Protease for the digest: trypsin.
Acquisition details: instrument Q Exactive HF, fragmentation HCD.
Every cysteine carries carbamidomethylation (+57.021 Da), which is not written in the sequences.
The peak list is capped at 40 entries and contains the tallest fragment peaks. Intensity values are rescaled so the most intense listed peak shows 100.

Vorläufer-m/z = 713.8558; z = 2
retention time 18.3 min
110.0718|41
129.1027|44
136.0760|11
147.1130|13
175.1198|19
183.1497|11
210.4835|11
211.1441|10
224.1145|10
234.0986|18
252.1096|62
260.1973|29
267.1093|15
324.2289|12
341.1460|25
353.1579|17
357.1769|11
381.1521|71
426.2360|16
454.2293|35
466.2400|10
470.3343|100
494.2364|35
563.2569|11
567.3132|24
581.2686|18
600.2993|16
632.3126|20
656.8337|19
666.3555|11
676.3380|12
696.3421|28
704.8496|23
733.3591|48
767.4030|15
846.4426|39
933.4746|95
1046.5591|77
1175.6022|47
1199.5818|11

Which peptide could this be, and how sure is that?
GGHELSLTTGNAGGR (confident)

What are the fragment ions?
mz,ion
110.0718,imm H
175.1198,y1
224.1145,a3
234.0986,b3-H2O
252.1096,b3
267.1093,int HE
353.1579,a4
381.1521,b4
466.2400,a5
494.2364,b5
563.2569,b6-H2O
581.2686,b6
632.3126,y7
656.8337,y13²⁺
676.3380,b7-H2O
704.8496,p-H2O²⁺
733.3591,y8
846.4426,y9
933.4746,y10
1046.5591,y11
1175.6022,y12

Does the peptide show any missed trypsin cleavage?
No.

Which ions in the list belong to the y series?
y1, y7, y8, y9, y10, y11, y12 and y13.